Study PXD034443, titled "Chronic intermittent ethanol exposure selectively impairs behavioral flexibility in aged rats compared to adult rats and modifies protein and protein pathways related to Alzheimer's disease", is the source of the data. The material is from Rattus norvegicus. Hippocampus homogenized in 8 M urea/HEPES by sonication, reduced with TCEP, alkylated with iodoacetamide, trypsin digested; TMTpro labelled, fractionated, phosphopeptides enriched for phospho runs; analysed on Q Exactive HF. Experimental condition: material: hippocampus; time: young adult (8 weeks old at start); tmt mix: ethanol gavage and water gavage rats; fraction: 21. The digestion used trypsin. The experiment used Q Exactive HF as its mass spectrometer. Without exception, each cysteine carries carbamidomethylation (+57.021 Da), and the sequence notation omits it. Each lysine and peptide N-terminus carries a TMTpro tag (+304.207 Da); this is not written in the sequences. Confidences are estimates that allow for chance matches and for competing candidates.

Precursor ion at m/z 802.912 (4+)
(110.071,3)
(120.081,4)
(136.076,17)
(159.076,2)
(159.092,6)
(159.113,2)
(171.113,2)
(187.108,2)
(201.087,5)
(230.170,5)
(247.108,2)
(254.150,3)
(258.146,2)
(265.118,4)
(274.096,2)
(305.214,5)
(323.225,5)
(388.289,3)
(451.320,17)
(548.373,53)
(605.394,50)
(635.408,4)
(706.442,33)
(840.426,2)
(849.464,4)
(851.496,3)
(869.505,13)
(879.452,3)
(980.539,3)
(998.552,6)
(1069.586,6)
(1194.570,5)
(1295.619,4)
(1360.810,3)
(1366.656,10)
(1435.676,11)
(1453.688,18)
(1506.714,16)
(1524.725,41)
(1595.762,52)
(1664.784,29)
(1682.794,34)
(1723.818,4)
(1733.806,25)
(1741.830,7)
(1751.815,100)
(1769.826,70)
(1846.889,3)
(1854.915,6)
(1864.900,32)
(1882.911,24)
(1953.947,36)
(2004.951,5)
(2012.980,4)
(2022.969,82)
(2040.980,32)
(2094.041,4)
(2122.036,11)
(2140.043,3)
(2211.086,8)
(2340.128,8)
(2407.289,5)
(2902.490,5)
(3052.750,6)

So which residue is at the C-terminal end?
The residue is lysine (K).

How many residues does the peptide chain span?
Peptide length = 25 residues.

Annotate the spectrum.
451.320: y(1)
548.373: y(2)
605.394: y(3)
706.442: y(4)
869.505: y(5)
998.552: y(6)
1069.586: y(7)
879.452: b(5)
1194.570: b(7)
1295.619: b(8)
1366.656: b(9)
1453.688: b(10)
1524.725: b(11)
1595.762: b(12)
1682.794: b(13)
1769.826: b(14)
1882.911: b(15)
1953.947: b(16)
2040.980: b(17)
2140.043: b(18)
2211.086: b(19)
2340.128: b(20)
851.496: y(5)-H2O
980.539: y(6)-H2O
1435.676: b(10)-H2O
1506.714: b(11)-H2O
1664.784: b(13)-H2O
1751.815: b(14)-H2O
1864.900: b(15)-H2O
2022.969: b(17)-H2O
2122.036: b(18)-H2O
1741.830: a(14)
1854.915: a(15)
2012.980: a(17)
159.076: int(AS)
159.113: int(SV-CO)
171.113: int(VA)
187.108: int(SV)
201.087: int(AE)
247.108: int(YT-H2O)
258.146: int(ASV)
265.118: int(YT)
136.076: immonium Y
159.092: immonium W
305.214: tag ion

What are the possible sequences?
STDRDWETASAASSLASVAEYTGPK 0.99

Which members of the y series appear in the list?
y1, y2, y3, y4, y5, y6 and y7.

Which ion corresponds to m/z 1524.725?
That's b(11) at m/z 1524.725, in other words the first 11 residues (STDRDWETASA), charge 1+.

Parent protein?
Calmodulin-regulated spectrin-associated protein 1 (Camsap1, D3Z8E6), residues 1443 to 1467 (not unique: other genes encoding it, 1).